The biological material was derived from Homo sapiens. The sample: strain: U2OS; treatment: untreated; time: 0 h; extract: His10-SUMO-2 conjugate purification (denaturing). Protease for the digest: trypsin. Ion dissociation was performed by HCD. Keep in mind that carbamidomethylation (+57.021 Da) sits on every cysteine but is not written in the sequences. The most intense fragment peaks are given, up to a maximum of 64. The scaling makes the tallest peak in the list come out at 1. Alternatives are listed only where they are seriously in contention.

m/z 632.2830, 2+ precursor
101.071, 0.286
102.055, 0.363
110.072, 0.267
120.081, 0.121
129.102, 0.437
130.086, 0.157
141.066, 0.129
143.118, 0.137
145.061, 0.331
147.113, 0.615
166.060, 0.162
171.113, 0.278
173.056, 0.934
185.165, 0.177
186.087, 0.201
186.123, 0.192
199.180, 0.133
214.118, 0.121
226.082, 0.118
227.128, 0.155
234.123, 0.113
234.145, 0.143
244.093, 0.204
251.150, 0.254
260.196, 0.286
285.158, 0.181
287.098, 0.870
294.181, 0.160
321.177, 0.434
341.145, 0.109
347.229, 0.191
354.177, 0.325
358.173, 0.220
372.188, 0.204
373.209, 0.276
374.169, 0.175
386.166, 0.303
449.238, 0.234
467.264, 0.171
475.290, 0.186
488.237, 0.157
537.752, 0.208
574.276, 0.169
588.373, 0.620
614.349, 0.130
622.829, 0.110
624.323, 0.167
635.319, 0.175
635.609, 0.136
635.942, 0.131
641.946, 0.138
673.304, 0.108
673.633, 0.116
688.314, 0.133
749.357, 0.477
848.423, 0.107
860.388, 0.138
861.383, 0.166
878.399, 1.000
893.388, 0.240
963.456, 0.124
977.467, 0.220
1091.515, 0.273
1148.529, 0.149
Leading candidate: [Carbamyl]-ENVENWQSSK, 99%
Modified residues: carbamylation on the N-terminus | Molecular formula: C52H78N16O21 | Theoretical neutral mass: 1262.5527 Da | Source protein: Pre-mRNA cleavage complex 2 protein Pcf11 (PCF11, O94913) | Location: 583-592 | Organism: Homo sapiens | Measured neutral mass: 1262.551 Da | Order not fixed by the main ion series: none
Peak labels: 147.113 (y1); 234.145 (y2); 321.177 (y3); 449.238 (y4); 635.319 (y5); 749.357 (y6); 878.399 (y7); 977.467 (y8); 1091.515 (y9); 173.056 (b1); 287.098 (b2); 386.166 (b3); 129.102 (y1-H2O); 130.086 (y1-NH3); 860.388 (y7-H2O); 145.061 (a1); 358.173 (a3); 186.123 (NV-CO internal); 214.118 (NV internal); 226.082 (EN-H2O internal); 244.093 (EN internal); 101.071 (immonium Q); 102.055 (immonium E)